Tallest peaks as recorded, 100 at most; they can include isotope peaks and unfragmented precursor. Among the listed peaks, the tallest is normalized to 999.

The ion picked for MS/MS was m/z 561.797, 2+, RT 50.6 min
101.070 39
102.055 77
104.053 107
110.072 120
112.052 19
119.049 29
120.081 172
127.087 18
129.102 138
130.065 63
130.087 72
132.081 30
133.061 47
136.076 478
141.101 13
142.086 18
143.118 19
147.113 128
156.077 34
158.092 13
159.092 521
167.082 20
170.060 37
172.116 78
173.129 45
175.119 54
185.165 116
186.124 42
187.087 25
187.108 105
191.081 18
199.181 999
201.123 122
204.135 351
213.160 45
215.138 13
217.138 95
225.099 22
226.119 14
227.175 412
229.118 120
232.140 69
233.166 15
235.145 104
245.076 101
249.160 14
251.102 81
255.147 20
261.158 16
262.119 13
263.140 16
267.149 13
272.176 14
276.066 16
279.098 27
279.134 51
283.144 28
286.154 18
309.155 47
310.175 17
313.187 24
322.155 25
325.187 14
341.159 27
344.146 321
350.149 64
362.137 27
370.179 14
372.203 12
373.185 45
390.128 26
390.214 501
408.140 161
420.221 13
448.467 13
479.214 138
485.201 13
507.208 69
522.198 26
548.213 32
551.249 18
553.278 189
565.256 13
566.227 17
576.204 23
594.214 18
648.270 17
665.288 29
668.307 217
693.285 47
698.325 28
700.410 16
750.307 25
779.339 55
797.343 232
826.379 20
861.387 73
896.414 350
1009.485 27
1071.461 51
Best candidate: LLVEDYWGK (prob. 99%)
Calculated monoisotopic mass: 1121.5757 Da
Backbone bonds with an ion: 7 of 8
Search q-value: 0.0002
Precursor neutral mass: 1121.579 Da
Residues the ladder does not order: none
Peak annotations: imm(E) (102.055) | y1-H2O (129.102) | y1-NH3 (130.087) | imm(Y) (136.076) | y1 (147.113) | imm(W) (159.092) | int(LV-CO) (185.165) | y2-H2O (186.124) | y2-NH3 (187.108) | a2 (199.181) | int(VE-CO) (201.123) | y2 (204.135) | int(LV) (213.160) | b2 (227.175) | int(VE) (229.118) | int(ED) (245.076) | int(DY-CO) (251.102) | int(DY) (279.098) | int(YW-CO) (322.155) | int(VED) (344.146) | int(YW) (350.149) | y3-H2O (372.203) | y3-NH3 (373.185) | int(EDY-H2O) (390.128) | y3 (390.214) | int(EDY) (408.140) | int(VEDY) (507.208) | int(DYWG) (522.198) | y4 (553.278) | y5 (668.307) | y6-H2O (779.339) | y6 (797.343) | y7 (896.414)

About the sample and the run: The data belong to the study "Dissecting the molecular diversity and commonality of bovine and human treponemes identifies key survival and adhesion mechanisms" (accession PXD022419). Experimental condition: organism: Treponema pedis; material: cell pellet. Proteins were digested with trypsin. Acquired on Q Exactive.